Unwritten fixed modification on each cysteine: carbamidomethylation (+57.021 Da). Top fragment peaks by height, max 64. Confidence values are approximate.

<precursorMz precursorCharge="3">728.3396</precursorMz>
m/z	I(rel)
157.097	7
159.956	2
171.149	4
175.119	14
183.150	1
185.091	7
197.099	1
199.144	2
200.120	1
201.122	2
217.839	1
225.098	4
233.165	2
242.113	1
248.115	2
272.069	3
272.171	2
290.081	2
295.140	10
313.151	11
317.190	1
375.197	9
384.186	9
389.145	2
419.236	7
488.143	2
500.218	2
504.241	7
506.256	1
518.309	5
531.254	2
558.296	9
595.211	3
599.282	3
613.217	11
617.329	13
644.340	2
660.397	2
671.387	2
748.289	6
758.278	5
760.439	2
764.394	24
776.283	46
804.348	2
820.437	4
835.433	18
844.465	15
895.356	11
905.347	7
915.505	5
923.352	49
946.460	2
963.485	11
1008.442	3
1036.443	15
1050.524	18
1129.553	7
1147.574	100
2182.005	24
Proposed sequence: HSASDDYFIPSQAFLEAER
Probability correct: 99%
Also possible: none
Modifications: none | Formula: C97H139N25O33 | Mass error: +0.1 ppm | Bond coverage: 13 of 18 | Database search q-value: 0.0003 | Precursor neutral mass: 2181.997 Da
Annotated peaks: y10+ at 1147.574, b8+ at 923.352, b7+ at 776.283, y6+ at 764.394, y7+ at 835.433, y9+ at 1050.524, b9+ at 1036.443, y1+ at 175.119, y5+ at 617.329, y8+ at 963.485, int(PSQ) at 313.151, a8+ at 895.356, b6+ at 613.217, int(PSQ-H2O) at 295.140, int(PSQA) at 384.186, y3+ at 375.197, y10-H2O+ at 1129.553, y4+ at 504.241, b8-H2O+ at 905.347, int(PS-CO) at 157.097, int(PS) at 185.091, a7+ at 748.289, b7-H2O+ at 758.278, b2+ at 225.098, a9+ at 1008.442, b6-H2O+ at 595.211, y8-NH3+ at 946.460, int(PSQAF) at 531.254, int(PSQAFL) at 644.340

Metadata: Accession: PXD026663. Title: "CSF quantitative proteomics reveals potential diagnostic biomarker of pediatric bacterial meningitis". The material is from Homo sapiens. Sample details: material: cerebrospinal fluid. The digestion used trypsin. The data come from Q Exactive. Peaks come from MaxQuant's processed lists, in which most multiply charged fragments are given as 1+.